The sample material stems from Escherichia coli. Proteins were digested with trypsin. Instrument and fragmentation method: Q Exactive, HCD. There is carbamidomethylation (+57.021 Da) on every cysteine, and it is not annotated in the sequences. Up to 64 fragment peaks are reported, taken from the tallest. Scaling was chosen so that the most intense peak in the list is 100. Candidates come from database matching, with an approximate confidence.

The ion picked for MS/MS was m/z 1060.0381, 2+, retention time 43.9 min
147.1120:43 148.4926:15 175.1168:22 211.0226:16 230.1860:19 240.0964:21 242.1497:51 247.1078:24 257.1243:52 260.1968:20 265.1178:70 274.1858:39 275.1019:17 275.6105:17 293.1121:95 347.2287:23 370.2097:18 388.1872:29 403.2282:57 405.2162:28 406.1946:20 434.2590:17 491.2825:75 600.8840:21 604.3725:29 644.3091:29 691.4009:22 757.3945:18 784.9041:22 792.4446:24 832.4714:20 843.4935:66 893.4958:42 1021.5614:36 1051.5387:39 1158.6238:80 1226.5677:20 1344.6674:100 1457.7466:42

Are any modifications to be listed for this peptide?
No reportable modification.

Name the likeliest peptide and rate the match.
EYLQQLGEHQTTSIGSSLK
Confidence: confident

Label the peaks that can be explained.
1344.6674 y13
293.1121 b2
1158.6238 y11
491.2825 y5
265.1178 a2
257.1243 int. QQ
242.1497 int. LQ
147.1120 y1
1457.7466 y14
893.4958 y9
1051.5387 p-NH3++
1021.5614 y10
604.3725 y6
644.3091 b5-H2O
388.1872 b3-H2O
792.4446 y8
347.2287 y3
784.9041 y15-NH3++
691.4009 y7
260.1968 y2
1226.5677 b10
406.1946 b3
370.2097 int. LQQ
757.3945 b6-H2O
275.1019 b2-H2O
434.2590 y4

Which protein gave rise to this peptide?
3'(2'),5'-bisphosphate nucleotidase CysQ (cysQ, Q8XCG6), residues 165 to 183.

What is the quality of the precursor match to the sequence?
The mass error is +1.1 ppm, as the calculated m/z is 1060.0369.

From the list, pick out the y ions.
y1, y2, y3, y4, y5, y6, y7, y8, y9, y10, y11, y13 and y14.